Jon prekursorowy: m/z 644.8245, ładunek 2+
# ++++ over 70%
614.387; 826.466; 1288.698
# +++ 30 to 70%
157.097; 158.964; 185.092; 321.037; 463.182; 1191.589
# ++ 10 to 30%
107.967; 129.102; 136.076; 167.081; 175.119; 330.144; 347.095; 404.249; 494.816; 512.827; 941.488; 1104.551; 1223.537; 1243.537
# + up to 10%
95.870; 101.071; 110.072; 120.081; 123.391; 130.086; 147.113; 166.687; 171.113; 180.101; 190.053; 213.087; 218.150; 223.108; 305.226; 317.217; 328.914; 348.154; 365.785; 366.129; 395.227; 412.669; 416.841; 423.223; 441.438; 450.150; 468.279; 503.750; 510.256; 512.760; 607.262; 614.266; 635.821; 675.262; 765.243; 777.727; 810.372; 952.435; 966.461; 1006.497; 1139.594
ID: PSYDPDPLSVAK
Certainty: very strong, 99%
Other candidates: none
Modifications: none | Molecular formula: C58H89N13O20 | Explained intensity: 53% | Cleavages seen: 9 of 11 | From protein: Putative blue (Type 1) copper domain protein (NVIE_003430, A0A060HCS4) | Neutral mass: 1287.634 Da | Peptide ends: one end was not made by the enzyme | Order not fixed by the main ion series: P5-D6, P7-L8
Matched peaks:
* 129.102 = y1-H2O
* 130.086 = y1-NH3
* 136.076 = imm(Y)
* 147.113 = y1
* 157.097 = a2
* 167.081 = b2-H2O
* 171.113 = VA internal
* 185.092 = b2
* 213.087 = DP internal
* 218.150 = y2
* 317.217 = y3
* 330.144 = b3-H2O
* 348.154 = b3
* 366.129 = SYD internal
* 404.249 = y4
* 423.223 = PDPL internal
* 463.182 = b4
* 468.279 = PLSVA internal
* 510.256 = PDPLS internal
* 614.387 = y6
* 635.821 = parent-H2O^2
* 675.262 = b6
* 826.466 = y8
* 941.488 = y9
* 1104.551 = y10
* 1191.589 = y11

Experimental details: Source organism: Nitrososphaera viennensis EN76. Sample conditions: strain: EN76; material: membrane fraction; medium: freshwater medium with ammonium chloride and pyruvate; setting: continuous bioreactor culture; extract: n-dodecyl-beta-D-maltoside solubilised membrane proteins, gel bands. The sample was digested using trypsin. Instrument: Q Exactive HF. The peak lists were processed by MaxQuant, which moves fragments of known charge to their 1+ m/z.